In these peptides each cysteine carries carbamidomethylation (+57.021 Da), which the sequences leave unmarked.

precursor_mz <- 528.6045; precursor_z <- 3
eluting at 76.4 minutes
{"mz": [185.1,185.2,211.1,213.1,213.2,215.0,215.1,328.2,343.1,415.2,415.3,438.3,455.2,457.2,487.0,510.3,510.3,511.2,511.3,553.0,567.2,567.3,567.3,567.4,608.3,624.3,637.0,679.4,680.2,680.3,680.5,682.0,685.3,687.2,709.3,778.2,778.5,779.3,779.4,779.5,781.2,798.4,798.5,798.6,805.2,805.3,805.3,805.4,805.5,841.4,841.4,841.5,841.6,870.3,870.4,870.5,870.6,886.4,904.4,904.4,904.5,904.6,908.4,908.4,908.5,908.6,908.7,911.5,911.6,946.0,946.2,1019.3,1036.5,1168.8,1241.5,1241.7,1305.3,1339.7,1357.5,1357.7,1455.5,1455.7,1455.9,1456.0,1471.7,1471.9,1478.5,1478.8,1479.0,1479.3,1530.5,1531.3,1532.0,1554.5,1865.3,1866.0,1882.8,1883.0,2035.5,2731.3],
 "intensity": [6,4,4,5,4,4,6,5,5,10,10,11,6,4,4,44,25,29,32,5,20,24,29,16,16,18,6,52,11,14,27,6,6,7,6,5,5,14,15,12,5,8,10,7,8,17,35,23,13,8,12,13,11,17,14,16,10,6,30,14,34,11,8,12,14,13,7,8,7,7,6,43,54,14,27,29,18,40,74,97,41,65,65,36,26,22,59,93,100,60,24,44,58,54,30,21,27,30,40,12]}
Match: TSLCTLEVIEYQK, fairly confident, 90%
Molecular formula: C69H114N16O24S
Calculated mass: 1582.7913 Da
Intensity explained: 7%
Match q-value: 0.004
Protein: thioredoxin-dependent peroxiredoxin (TS59_0054, A0AAE2EJN1)
Residues: 35-47
Order taken from the database: T1-L6, Y11-K13
Ion assignments: y3 438.3, y7^2+ 455.2, y9-H2O^2+ 553.0, y4 567.3, y5 680.2, y6 779.4, b7 805.3, b8-H2O 886.4, b8 904.5, y7 908.5

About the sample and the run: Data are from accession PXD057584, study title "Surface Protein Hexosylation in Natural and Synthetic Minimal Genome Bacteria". The study's record names Mycoplasmoides genitalium G37 and Mycoplasma mycoides subsp. capri str. GM12. Recorded for this sample: strain: JCVI-Syn3A; material: membrane-enriched cell fraction; genotype: synthetic minimal genome; medium: SP4 medium with 3 mg/mL maltose; time: stationary phase; extract: trypsin/Lys-C digest, C18 cleanup. Proteins were subjected to digestion with trypsin. These spectra were measured on LTQ Orbitrap Velos Pro. Fragment masses are of low resolution, good to about 0.5 m/z.